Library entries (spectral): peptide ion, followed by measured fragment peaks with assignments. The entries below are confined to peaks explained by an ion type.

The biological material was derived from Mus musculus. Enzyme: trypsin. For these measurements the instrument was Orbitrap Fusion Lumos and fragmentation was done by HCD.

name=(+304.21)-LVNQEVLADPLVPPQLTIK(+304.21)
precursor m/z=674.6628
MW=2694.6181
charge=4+
|Mass|Int.|ion|
|:-:|:-:|:-:|
|101.07|5|imm(Q)|
|183.15|11|internal PL-CO|
|211.14|19|internal PL|
|213.09|4|internal DP|
|213.16|3|internal VL|
|226.12|6|internal PQ|
|240.10|3|internal QE-H2O|
|243.11|5|internal NQ|
|258.11|5|internal QE|
|284.12|3|internal ADP|
|300.16|4|internal LAD|
|305.21|5|cleaved tag|
|310.21|6|internal PLV|
|323.17|12|internal PPQ|
|326.17|8|internal DPL|
|372.15|4|internal NQE|
|407.27|3|internal PLVP|
|418.30|22|b1|
|425.24|4|internal DPLV|
|436.25|16|internal PPQL|
|451.32|45|y1|
|502.33|7|y6^2|
|517.37|35|b2|
|537.30|10|internal PPQLT|
|541.85|6|y7-H2O^2|
|550.85|100|y7^2|
|564.41|26|y2|
|614.38|4|b3-NH3|
|631.41|21|b3|
|632.38|6|internal PLVPPQ|
|665.45|24|y3|
|759.47|16|b4|
|778.54|14|y4|
|888.51|43|b5|
|906.60|4|y5|
|987.58|23|b6|
|1003.64|8|y6|
|1100.70|34|y7|
|1171.70|4|b8|
|1286.74|10|b9|
Match confidence: near certain, 99%

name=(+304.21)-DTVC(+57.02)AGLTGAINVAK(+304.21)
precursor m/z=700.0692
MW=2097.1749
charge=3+
|Mass|Int.|ion|
|:-:|:-:|:-:|
|159.08|5|internal TG|
|186.12|6|internal NV-CO|
|214.12|4|internal NV|
|228.13|8|internal IN|
|230.11|6|internal TGA|
|254.15|10|internal GLT-H2O|
|272.16|5|internal GLT|
|289.10|8|internal C(+57.02)AG|
|305.21|11|cleaved tag|
|327.20|6|internal INV|
|420.24|6|b1|
|451.32|58|y1|
|521.29|9|b2|
|522.36|100|y2|
|620.36|31|b3|
|621.43|26|y3|
|718.44|6|y4-NH3|
|735.47|41|y4|
|780.39|20|b4|
|848.55|11|y5|
|851.43|19|b5|
|908.45|89|b6|
|993.54|4|a7|
|1021.53|15|b7|
|1122.58|5|b8|
|1179.60|5|b9|
|1180.60|5|b9 13C|
|1250.64|10|b10|
Match confidence: near certain, 99%